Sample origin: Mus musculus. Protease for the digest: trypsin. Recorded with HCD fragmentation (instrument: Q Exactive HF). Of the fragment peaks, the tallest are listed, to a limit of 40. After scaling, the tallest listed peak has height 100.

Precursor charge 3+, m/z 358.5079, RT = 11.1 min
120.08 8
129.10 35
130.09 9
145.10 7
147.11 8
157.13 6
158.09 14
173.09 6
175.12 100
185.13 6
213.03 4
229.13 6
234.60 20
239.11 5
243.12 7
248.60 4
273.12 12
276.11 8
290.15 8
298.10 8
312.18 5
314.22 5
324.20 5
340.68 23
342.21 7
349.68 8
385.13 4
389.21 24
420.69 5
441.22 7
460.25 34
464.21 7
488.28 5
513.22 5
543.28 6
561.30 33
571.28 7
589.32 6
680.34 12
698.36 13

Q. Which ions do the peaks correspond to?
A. 175.12: y(1) +R | 290.15: y(2) +D | 389.21: y(3) +V | 460.25: y(4) +A | 561.30: y(5) +T | 698.36: y(6) +H | 349.68: y(6)(2+) | 513.22: b(4) | 158.09: y(1)-17 | 273.12: y(2)-17 | 543.28: y(5)-18 | 680.34: y(6)-18 | 340.68: y(6)-18(2+) | 420.69: y(7)-18(2+) | 464.21: y(8)-18(2+) | 248.60: b(4)-17(2+) | 145.10: internal-TA-28 | 173.09: internal-TA | 239.11: internal-HT | 298.10: internal-C[Carbamidomethyl]H | 385.13: internal-SC[Carbamidomethyl]H

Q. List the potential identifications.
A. {"KSC[Carbamidomethyl]HTAVDR": 0.99}